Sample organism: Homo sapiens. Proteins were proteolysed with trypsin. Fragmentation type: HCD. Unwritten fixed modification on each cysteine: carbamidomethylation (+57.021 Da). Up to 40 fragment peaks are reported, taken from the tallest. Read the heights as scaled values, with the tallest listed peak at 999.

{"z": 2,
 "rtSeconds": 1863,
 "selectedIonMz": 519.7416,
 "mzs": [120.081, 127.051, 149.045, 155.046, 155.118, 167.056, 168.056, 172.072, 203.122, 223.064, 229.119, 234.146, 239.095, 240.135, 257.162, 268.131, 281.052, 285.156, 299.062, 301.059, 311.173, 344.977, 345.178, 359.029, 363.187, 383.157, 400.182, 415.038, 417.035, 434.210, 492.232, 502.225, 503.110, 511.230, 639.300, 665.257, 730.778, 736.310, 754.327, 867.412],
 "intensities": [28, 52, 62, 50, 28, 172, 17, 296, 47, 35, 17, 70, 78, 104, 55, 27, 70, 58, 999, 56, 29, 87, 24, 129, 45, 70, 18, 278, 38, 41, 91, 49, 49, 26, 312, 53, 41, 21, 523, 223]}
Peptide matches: {"GNIDFEESK": "99%"}
Modified residues: none
Elemental formula: C44H67N11O18
Intensity explained: 45%
From protein: Protocadherin alpha-3 (PCDHA3, Q9Y5H8)
Neutral mass: 1037.469 Da
Peak annotations: 120.081 = imm(F) | 155.046 = b2-NH3 | 172.072 = b2 | 229.119 = int. ID | 234.146 = y2 | 257.162 = a3 | 268.131 = b3-NH3 | 285.156 = b3 | 345.178 = y3-H2O | 363.187 = y3 | 383.157 = b4-NH3 | 400.182 = b4 | 434.210 = y7++ | 492.232 = y4 | 511.230 = precursor-NH3++ | 639.300 = y5 | 736.310 = y6-H2O | 754.327 = y6 | 867.412 = y7